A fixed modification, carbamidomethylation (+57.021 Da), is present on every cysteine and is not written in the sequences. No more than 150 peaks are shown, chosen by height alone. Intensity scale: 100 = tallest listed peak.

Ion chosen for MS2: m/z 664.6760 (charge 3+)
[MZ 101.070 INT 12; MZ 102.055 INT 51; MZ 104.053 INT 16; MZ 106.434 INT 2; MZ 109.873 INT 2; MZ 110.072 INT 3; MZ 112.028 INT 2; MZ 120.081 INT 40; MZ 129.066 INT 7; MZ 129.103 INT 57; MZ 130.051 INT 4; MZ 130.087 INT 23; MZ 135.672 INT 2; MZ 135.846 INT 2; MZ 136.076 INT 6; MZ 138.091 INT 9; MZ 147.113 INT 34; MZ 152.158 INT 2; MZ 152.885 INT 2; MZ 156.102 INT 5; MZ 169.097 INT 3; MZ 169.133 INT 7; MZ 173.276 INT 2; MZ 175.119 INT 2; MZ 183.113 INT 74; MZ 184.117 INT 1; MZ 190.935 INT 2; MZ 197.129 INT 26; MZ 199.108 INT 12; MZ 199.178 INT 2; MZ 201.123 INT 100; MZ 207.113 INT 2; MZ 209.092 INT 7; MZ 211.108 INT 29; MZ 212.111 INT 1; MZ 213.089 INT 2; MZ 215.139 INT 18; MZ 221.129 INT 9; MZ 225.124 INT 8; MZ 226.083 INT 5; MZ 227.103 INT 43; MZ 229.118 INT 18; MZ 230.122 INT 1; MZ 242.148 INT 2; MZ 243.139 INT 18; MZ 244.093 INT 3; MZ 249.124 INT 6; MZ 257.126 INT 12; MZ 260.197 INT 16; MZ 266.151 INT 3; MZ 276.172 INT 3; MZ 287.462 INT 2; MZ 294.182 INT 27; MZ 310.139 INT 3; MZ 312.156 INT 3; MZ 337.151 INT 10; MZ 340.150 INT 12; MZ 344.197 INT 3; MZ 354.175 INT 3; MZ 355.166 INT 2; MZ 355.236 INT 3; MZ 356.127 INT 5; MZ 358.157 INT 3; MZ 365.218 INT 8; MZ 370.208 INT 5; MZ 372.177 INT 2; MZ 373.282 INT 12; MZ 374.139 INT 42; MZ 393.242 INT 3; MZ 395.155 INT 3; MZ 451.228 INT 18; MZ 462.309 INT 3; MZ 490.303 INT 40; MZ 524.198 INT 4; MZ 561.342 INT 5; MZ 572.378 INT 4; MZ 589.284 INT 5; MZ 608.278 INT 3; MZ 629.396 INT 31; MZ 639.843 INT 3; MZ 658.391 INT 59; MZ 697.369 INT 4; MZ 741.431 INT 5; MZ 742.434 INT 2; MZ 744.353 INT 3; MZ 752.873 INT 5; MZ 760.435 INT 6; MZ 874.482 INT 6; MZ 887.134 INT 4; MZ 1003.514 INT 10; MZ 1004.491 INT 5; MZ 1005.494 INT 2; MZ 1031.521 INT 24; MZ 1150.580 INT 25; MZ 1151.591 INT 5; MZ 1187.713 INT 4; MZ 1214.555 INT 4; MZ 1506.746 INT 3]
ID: EVELENKFENMGAQLLK
Match probability: 0.99
Molecular formula: C87H142N22O29S
Intensity explained: 47%
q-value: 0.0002
Neutral mass: 1991.006 Da
Assignments: [(101.070, "immonium Q"), (102.055, "a1"), (104.053, "immonium M"), (120.081, "immonium F"), (129.103, "y1-H2O"), (130.087, "y1-NH3"), (147.113, "y1"), (201.123, "a2"), (211.108, "b2-H2O"), (212.111, "b2-H2O M+1"), (229.118, "b2"), (230.122, "b2 M+1"), (257.126, "internal GAQ"), (260.197, "y2"), (340.150, "b3-H2O"), (355.236, "internal QLL"), (358.157, "b3"), (370.208, "internal GAQL"), (372.177, "internal ELE"), (373.282, "y3"), (572.378, "y5"), (608.278, "b10-NH3 2+"), (629.396, "y6"), (639.843, "y11 2+"), (752.873, "y13-NH3 2+"), (760.435, "y7"), (874.482, "y8"), (1003.514, "y9"), (1150.580, "y10"), (1151.591, "y10 M+1"), (1214.555, "b10-H2O")]

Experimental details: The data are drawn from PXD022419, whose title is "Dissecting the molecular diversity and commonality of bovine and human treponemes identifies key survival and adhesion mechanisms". Recorded for this sample: organism: Treponema pedis; material: cell pellet. Proteins were subjected to digestion with trypsin. The spectra were recorded on Q Exactive.